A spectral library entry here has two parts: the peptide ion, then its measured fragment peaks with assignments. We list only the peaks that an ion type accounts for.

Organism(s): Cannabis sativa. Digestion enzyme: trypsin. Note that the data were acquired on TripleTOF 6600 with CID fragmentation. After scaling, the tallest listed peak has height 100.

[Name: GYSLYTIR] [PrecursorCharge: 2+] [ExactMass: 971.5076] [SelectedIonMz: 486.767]
136.077  27 <immonium Y>,
175.120  7 <y1+>,
193.100  73 <a2+>,
215.139  7 <internal TI>,
221.093  16 <b2+>,
288.202  6 <y2+>,
290.118  6 <b3-H2O+>,
308.123  13 <b3+>,
367.713  4 <y6-H2O++>,
389.255  19 <y3+>,
403.195  4 <b4-H2O+>,
477.762  4 <precursor-H2O++>,
478.255  4 <precursor-NH3++>,
552.314  72 <y4+>,
665.398  36 <y5+>,
734.409  6 <y6-H2O+>,
752.425  100 <y6+>
END
Confidence in the match: 0.99

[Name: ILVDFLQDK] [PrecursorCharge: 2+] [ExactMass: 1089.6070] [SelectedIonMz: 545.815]
120.079  18 <immonium F>,
129.105  8 <y1-H2O+>,
147.114  5 <y1+>,
199.181  32 <a2+>,
227.177  26 <b2+>,
262.144  8 <y2+>,
372.183  3 <y3-H2O+>,
373.174  8 <y3-NH3+>,
390.204  5 <y3+>,
503.283  8 <y4+>,
504.248  3 <internal DFLQ>,
650.339  8 <y5+>,
765.372  24 <y6+>,
864.451  100 <y7+>,
977.531  11 <y8+>
END
Confidence in the match: 0.99